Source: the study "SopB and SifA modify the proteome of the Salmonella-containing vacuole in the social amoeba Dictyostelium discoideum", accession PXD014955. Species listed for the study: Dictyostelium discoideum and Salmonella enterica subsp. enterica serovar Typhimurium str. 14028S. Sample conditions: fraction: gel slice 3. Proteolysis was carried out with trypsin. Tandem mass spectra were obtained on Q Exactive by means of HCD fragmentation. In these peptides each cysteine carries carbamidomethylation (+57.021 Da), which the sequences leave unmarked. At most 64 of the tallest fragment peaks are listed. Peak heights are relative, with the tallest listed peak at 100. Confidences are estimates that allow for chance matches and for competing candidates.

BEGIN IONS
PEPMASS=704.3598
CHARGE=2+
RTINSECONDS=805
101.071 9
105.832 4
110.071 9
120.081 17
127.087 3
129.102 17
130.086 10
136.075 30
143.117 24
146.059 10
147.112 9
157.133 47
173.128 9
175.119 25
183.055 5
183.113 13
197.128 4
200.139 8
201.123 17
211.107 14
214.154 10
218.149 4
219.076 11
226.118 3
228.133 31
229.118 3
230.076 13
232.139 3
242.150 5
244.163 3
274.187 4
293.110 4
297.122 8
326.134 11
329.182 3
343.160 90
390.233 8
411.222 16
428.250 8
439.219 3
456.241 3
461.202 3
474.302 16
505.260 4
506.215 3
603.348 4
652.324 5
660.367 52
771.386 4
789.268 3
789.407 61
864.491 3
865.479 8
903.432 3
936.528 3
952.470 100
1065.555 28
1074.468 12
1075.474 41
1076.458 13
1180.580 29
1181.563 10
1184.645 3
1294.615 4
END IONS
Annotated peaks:
Y immonium: 136.075
internal-SI-CO: 173.128
y1: 175.119
internal-SI-H2O: 183.113
a2: 200.139
internal-SI: 201.123
b2-NH3: 211.107
b2: 228.133
internal-DL: 229.118
internal-ND: 230.076
y2: 274.187
internal-YE: 293.110
b3-NH3: 326.134
b3: 343.160
a4: 428.250
b4-NH3: 439.219
b4: 456.241
y4: 474.302
y5: 603.348
y6: 660.367
y7-H2O: 771.386
y7: 789.407
y8: 952.470
y9: 1065.555
y10: 1180.580
y11: 1294.615
Best hit: LNDLYEGESIVR [0.99]
Modified residues: none; Formula: C61H98N16O22; Calculated monoisotopic mass: 1406.7042 Da; Precursor error: +0.6 ppm; Backbone bonds with an ion: 10 of 11; Organism: Dictyostelium discoideum; Measured neutral mass: 1406.705 Da